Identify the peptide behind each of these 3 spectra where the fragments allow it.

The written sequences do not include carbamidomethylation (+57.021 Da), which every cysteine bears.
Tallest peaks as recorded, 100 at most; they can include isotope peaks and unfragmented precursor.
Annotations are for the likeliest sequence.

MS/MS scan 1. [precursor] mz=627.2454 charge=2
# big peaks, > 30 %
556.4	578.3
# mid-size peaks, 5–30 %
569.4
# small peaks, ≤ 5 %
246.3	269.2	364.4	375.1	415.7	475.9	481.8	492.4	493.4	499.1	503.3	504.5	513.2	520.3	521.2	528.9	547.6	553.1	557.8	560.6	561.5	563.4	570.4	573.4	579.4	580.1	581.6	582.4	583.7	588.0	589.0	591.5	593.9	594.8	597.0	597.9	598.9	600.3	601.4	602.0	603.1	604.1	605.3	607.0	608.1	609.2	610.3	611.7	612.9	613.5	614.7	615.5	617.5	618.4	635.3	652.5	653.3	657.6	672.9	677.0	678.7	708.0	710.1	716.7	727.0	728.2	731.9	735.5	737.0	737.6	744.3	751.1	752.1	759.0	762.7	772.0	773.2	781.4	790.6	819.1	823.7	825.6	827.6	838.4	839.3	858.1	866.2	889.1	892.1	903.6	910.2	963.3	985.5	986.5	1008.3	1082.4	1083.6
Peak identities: 503.3 (y4) | 838.4 (y7) | 985.5 (y8) | 578.3 (precursor-H3PO4²⁺) | 504.5 (y4 isotope) | 839.3 (y7 isotope) | 986.5 (y8 isotope)
Match: TS[Phospho]FGYDQEAR [likely]; alternatively T[Phospho]SFGYDQEAR [long shot]
The peaks do not settle the modification site.

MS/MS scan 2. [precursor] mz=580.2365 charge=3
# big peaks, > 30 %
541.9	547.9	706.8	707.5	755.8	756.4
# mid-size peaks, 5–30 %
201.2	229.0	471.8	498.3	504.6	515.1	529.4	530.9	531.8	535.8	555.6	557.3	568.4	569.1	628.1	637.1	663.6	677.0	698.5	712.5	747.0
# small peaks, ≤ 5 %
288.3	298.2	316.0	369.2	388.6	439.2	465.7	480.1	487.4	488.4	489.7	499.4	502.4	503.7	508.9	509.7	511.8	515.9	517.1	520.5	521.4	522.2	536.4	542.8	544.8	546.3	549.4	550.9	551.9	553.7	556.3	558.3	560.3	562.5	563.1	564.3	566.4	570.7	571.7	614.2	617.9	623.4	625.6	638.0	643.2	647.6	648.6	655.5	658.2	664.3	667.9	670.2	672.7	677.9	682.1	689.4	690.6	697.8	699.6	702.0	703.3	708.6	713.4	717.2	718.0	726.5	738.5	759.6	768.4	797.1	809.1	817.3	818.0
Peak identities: 546.3 (y4) | 471.8 (y7²⁺) | 677.0 (y10²⁺) | 712.5 (y11²⁺) | 755.8 (y12²⁺) | 504.6 (y12³⁺) | 541.9 (y13³⁺) | 229.0 (b2) | 663.6 (y11-H3PO4²⁺) | 706.8 (y12-H3PO4²⁺) | 747.0 (y12-H2O²⁺) | 201.2 (a2) | 547.9 (precursor-H3PO4³⁺)
Match: DLSAS[Phospho]QDS[Phospho]TKEELR [likely]; alternatively DLSAS[Phospho]QDST[Phospho]KEELR [long shot]; alternatively DLS[Phospho]ASQDS[Phospho]TKEELR [long shot]; alternatively DLSASQDS[Phospho]T[Phospho]KEELR [long shot]
The peaks do not settle the modification site.

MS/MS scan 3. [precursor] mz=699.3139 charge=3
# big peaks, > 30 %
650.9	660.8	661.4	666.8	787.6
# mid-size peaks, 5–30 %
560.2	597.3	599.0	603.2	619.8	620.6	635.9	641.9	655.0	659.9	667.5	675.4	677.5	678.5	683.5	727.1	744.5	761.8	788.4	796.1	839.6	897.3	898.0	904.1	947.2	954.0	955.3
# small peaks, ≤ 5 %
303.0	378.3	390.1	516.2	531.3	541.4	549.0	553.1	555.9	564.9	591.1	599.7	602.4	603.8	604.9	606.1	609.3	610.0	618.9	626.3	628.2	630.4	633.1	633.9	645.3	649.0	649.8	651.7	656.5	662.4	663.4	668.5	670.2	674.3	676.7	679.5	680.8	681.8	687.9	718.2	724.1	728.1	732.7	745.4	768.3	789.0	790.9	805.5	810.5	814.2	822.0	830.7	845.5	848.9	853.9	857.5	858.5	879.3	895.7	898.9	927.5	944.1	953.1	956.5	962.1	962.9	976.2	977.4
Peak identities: 645.3 (y6) | 744.5 (y7) | 857.5 (y8) | 727.1 (y13²⁺) | 641.9 (y17³⁺) | 390.1 (b3) | 650.9 (b17³⁺) | 897.3 (b15²⁺ or y16²⁺) | 666.8 (precursor-H3PO4³⁺) | 745.4 (y7 isotope) | 858.5 (y8 isotope)
Match: [Acetyl]-MESSS[Phospho]PHHSHIVEVNVGK [very likely]

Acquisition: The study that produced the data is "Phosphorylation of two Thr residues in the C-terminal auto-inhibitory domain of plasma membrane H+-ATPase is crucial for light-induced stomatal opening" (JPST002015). Sampled organism(s): Arabidopsis thaliana. The study asks how blue light activates the plasma membrane H+-ATPase in Arabidopsis guard cells. Guard cell protoplasts pre-illuminated with red light were given a blue light pulse and sampled before and at timepoints after the pulse for phosphoproteome analysis. Site-directed mutants of AHA1 phosphosites were used to test function. Peptides were generated by digestion with trypsin. Instrument for these spectra: LTQ Orbitrap. MS2 resolution: low (0.5 m/z tolerance).